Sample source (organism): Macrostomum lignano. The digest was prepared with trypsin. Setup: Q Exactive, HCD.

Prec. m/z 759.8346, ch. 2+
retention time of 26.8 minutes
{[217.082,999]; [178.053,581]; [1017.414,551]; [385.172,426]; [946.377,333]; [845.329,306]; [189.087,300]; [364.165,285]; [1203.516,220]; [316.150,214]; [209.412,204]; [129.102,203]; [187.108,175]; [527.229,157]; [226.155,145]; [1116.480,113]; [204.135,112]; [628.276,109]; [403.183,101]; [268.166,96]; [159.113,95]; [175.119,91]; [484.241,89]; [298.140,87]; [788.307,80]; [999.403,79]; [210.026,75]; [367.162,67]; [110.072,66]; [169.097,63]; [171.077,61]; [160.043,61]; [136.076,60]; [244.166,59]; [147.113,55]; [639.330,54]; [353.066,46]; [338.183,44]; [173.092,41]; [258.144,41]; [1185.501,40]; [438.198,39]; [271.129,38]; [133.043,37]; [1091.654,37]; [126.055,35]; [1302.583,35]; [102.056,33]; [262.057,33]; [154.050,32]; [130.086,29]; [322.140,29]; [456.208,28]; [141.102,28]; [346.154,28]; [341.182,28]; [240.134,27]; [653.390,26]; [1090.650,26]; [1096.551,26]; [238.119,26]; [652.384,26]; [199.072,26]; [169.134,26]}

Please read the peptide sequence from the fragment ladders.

With m/z 759.8346 and charge 2+, the precursor has a neutral mass of 1517.655 Da.

y series, read from the C-terminus, beginning at water plus a proton (19.018):
y1 147.113: +128.095 = K
y2 204.135: +57.022 = G
y3 364.165: +160.030 = C(+57.02)
y4 527.229: +163.064 = Y
y5 628.276: +101.047 = T
y6 788.307: +160.031 = C(+57.02)
y7 845.329: +57.022 = G
y8 946.377: +101.048 = T
y9 1017.414: +71.037 = A
y10 1116.480: +99.066 = V
y11 1203.516: +87.036 = S
y12 1302.583: +99.067 = V
Spacing between the final y ion and MH+: 216.08 = a gap that may be D + T, or E + S (this step gives no order)

b series, N-terminal end first, starting from the mass of a proton (1.007):
b2 217.082: +216.075 = a gap that may be D + T, or E + S (this step gives no order)
b3 316.150: +99.068 = V
b4 403.183: +87.033 = S

The steps fix <gap 216.075>VSVATGC[Carbamidomethyl]TYC[Carbamidomethyl]GK, where a mass stands for residues that they leave open.

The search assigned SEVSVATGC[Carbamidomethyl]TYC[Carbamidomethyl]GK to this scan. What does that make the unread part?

Gap 216.075 -> SE (216.075)
The whole peptide comes to 1517.649 Da, against 1517.655 measured.

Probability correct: 99%
Assignments:
217.082 b2+
1017.414 y9+
385.172 b4-H2O+
946.377 y8+
845.329 y7+
189.087 a2+
364.165 y3+
1203.516 y11+
316.150 b3+
129.102 y1-H2O+
187.108 y2-NH3+
527.229 y4+
1116.480 y10+
204.135 y2+
628.276 y5+
403.183 b4+
484.241 b5-H2O+
298.140 b3-H2O+
788.307 y6+
999.403 y9-H2O+
136.076 Y immonium
147.113 y1+
173.092 internal-AT
258.144 internal-SVA
1185.501 y11-H2O+
133.043 C(cam) immonium
1302.583 y12+
102.056 E immonium
130.086 y1-NH3+
346.154 y3-H2O+
240.134 internal-SVA-H2O
199.072 b2-H2O+